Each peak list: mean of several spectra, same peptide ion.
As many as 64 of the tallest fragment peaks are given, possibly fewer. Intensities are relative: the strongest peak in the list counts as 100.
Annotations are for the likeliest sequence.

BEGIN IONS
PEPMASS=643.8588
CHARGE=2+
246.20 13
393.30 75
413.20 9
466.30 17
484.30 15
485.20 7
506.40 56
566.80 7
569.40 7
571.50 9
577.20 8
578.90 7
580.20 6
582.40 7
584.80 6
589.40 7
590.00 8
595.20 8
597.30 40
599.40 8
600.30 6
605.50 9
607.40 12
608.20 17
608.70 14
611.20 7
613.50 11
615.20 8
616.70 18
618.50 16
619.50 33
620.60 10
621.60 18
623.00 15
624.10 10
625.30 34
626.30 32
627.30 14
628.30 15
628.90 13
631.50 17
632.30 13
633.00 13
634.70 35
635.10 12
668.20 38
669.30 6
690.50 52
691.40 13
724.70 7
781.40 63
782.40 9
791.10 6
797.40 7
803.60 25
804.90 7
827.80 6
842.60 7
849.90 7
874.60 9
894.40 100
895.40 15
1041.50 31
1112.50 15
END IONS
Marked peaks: {"b9": 894.40, "y3": 393.30, "b8": 781.40, "y4": 506.40, "y6": 690.50, "b6": 597.30, "b7": 668.20, "prec-H2O^2+": 634.70, "y5": 619.50, "b10": 1041.50, "y7": 803.60, "b5-H2O": 466.30, "b5": 484.30, "b11": 1112.50, "b9 iso1": 895.40, "y6 iso1": 691.40, "y2": 246.20, "y5 iso1": 620.60, "y8": 874.60, "b4": 413.20, "b8 iso1": 782.40, "a6": 569.40, "b7 iso1": 669.30}
First choice: E[Glu->pyro-Glu]AETAIALIFAR
How sure: very high, 99%
Modified residues: cyclisation to pyroglutamate on E1 | Elemental formula: C59H95N15O17 | Backbone bonds with an ion: 8 of 11 | Protein match: Elongation factor 1-gamma (tef3, P40921) | Residues: 128-139 | Taxon: Schizosaccharomyces pombe | Stretches of unproven order: E1-T4

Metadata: The sample was taken from Schizosaccharomyces pombe. The data were collected using CID fragmentation. Fragment masses are of low resolution, good to about 0.5 m/z.